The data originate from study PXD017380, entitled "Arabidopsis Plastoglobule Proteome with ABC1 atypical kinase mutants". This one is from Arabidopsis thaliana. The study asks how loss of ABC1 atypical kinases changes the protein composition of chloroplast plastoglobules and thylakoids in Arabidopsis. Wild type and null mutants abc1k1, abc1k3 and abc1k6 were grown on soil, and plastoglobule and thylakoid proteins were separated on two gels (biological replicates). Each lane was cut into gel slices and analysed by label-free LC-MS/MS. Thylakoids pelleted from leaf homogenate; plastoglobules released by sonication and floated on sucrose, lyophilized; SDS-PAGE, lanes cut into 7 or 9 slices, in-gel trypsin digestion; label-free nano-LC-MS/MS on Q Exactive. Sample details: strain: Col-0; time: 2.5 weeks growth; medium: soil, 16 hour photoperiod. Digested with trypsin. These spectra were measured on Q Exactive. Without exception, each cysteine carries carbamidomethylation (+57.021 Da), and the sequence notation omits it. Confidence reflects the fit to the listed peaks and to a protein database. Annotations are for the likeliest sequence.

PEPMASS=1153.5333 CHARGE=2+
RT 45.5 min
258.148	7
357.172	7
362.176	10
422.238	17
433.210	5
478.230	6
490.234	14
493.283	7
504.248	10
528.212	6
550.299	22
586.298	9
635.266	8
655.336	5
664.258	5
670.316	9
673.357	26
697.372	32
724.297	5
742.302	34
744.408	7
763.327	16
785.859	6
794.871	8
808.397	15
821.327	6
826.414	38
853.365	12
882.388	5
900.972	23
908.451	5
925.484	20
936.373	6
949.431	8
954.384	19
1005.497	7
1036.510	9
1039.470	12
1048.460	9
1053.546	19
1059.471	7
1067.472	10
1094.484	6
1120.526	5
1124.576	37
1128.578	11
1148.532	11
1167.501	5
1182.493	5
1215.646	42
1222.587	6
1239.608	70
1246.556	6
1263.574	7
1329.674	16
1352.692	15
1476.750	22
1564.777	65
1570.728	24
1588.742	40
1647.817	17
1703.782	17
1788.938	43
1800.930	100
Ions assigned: 422.238 -> y3 +FQK | 493.283 -> y4 +A | 550.299 -> y5 +G | 697.372 -> y6 +F | 826.414 -> y7 +E | 925.484 -> y8 +V | 1053.546 -> y9 +Q | 1124.576 -> y10 +A | 1239.608 -> y11 +D | 1352.692 -> y12 +L | 1564.777 -> y14 +PD | 1703.782 -> y15 +D(al) | 362.176 -> b3 +DVF | 433.210 -> b4 +A | 490.234 -> b5 +G | 742.302 -> b7 +ID(al) | 954.384 -> b9 +PD | 1067.472 -> b10 +L | 1182.493 -> b11 +D | 258.148 -> y2-NH3 | 808.397 -> y7-H2O | 908.451 -> y8-NH3 | 1036.510 -> y9-NH3 | 1222.587 -> y11-NH3 | 724.297 -> b7-H2O | 936.373 -> b9-H2O | 1039.470 -> a10 | 504.248 -> internal QVEF
Putative peptide: DVFAGIDPDLDAQVEFGAFQK and an aluminium ion in place of three protons (+23.958 Da), position not fixed by the fragments
Certainty: fairly high, 90%
Protein: Photosystem II CP47 reaction center protein (psbB, P56777)
Location: 477-497
Protein's organism: Arabidopsis thaliana